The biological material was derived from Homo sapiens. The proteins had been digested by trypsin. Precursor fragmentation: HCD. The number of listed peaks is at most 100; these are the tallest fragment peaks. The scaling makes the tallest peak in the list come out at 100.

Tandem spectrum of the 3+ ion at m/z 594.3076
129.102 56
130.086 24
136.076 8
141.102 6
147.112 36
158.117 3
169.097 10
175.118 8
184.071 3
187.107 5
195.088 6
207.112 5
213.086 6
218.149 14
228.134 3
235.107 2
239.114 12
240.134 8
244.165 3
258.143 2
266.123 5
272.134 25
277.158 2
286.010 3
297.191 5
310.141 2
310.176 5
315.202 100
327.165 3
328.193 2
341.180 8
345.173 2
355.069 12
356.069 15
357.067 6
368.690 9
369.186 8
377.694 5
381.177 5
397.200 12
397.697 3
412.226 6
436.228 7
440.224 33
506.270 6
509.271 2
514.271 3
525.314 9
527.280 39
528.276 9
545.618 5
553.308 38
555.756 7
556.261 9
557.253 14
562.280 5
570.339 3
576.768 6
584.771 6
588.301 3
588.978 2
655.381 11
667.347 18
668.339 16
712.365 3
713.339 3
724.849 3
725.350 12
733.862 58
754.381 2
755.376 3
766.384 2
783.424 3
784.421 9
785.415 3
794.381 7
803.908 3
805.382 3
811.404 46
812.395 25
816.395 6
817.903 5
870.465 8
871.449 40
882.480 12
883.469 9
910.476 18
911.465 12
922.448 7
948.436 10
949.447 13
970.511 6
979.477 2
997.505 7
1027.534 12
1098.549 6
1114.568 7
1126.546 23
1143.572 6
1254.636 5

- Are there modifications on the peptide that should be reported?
  Yes. On the peptide: deamidation on Q11.

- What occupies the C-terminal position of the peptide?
  K, that is, lysine.

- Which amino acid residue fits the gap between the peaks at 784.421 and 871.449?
  The separation is 87.028, consistent with serine (S) at residue mass 87.032.

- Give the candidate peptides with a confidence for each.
  RDPALNSGVSQ[+0.9840]KPDPAK, secure

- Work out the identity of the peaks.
  y1+ +K at 147.112, y2+ +A at 218.149, y3+ +P at 315.202, y5+ +PD at 527.280, y6+ +K at 655.381, y6++ at 328.193, y7+ +Q[+0.9840] at 784.421, y8+ +S at 871.449, y8++ at 436.228, y9+ +V at 970.511, y10+ +G at 1027.534, y10++ at 514.271, y11+ +S at 1114.568, b2+ +RD at 272.134, b3+ +P at 369.186, b4+ +A at 440.224, b5+ +L at 553.308, b5++ at 277.158, b6+ +N at 667.347, b7+ +S at 754.381, b7++ at 377.694, b8+ +G at 811.404, b9+ +V at 910.476, b10+ +S at 997.505, b11+ +Q[+0.9840] at 1126.546, b12+ +K at 1254.636, b14++ +PD at 733.862, b16++ +PA at 817.903, y1-H2O+ at 129.102, y1-NH3+ at 130.086, y3-H2O+ at 297.191, y5-H2O+ at 509.271, y16-H2O++ at 803.908, b7-H2O++ at 368.690, b8-NH3+ at 794.381, b8-H2O++ at 397.200, b8-NH3++ at 397.697, b14-H2O++ at 724.849, b14-NH3++ at 725.350, a4+ at 412.226, a5+ at 525.314, a9+ at 882.480, a11+ at 1098.549, precursor-H2O+++ at 588.301, int. PA-CO at 141.102, int. PA at 169.097, int. VS at 187.107, int. DP at 213.086, int. LN at 228.134, int. Q[+0.9840]K at 258.143, int. PDP at 310.141, int. SQ[+0.9840]K-H2O at 327.165, int. KPD at 341.180, int. SQ[+0.9840]K at 345.173, int. PDPA at 381.177